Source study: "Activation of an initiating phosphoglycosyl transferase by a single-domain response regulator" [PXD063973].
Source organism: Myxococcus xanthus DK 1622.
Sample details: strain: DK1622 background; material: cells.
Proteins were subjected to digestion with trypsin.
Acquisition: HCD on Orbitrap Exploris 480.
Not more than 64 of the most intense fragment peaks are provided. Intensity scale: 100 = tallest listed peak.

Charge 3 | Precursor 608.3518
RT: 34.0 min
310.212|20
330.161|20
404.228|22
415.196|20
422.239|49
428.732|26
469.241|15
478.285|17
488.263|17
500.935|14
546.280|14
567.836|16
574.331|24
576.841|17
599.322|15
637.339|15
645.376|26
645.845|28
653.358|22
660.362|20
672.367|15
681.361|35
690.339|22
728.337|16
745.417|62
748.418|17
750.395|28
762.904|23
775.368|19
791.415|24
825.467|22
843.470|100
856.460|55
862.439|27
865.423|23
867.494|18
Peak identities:
y4	404.23
y6	574.33
y9	843.47
y9++	422.24
y12++	576.84
b10	867.49
y9-H2O	825.47
y12-H2O++	567.84
b6-H2O	469.24
b8-H2O	653.36
internal-LPV	310.21
Best match: GSATGLALPVLPTAAVASAR
Conf.: 90%
Modifications: none
Chemical formula: C80H139N23O25
Cleavages seen: 5 of 19
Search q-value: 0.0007
Protein: non-specific serine/threonine protein kinase (MXAN_2680, Q1D8X6)
Precursor neutral mass: 1822.034 Da
Order not fixed by the main ion series: G1-L8, P9-V10, P12-A14, A15-V16, A17-R20